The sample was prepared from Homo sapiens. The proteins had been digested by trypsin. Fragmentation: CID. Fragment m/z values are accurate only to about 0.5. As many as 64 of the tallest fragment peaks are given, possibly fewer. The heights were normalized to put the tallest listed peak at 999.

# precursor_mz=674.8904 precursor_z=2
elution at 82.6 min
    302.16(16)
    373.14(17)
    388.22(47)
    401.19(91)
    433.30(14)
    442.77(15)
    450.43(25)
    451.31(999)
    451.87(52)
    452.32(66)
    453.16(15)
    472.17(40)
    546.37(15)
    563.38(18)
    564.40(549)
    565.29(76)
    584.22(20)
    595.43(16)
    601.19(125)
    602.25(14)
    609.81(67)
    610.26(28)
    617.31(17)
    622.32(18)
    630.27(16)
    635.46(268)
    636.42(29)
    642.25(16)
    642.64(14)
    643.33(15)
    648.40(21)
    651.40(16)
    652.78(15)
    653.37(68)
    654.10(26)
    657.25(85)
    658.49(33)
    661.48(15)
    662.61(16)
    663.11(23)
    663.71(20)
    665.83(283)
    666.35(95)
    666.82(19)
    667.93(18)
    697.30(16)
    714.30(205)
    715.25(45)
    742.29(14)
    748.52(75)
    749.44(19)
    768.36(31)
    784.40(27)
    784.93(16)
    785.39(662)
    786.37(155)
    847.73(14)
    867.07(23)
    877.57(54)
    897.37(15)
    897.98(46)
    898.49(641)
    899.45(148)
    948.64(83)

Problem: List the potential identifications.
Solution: AERDELAIK[TMTpro] (prob. 0.99)

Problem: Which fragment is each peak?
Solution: 451.31 is y1, 472.17 is b4, 564.40 is y2, 565.29 is y2 iso1, 584.22 is b5-NH3, 601.19 is b5, 602.25 is b5 iso1, 635.46 is y3, 636.42 is y3 iso1, 665.83 is precursor-H2O²⁺, 714.30 is b6, 715.25 is b6 iso1, 748.52 is y4, 749.44 is y4 iso1, 768.36 is b7-NH3, 785.39 is b7, 786.37 is b7 iso1, 877.57 is y5, 898.49 is b8, 899.45 is b8 iso1

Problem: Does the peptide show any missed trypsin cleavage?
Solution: Missed sites: 1, after R3.

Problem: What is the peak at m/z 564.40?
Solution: m/z 564.40 is labelled y2, which refers to the last 2 residues (IK), charge 1+.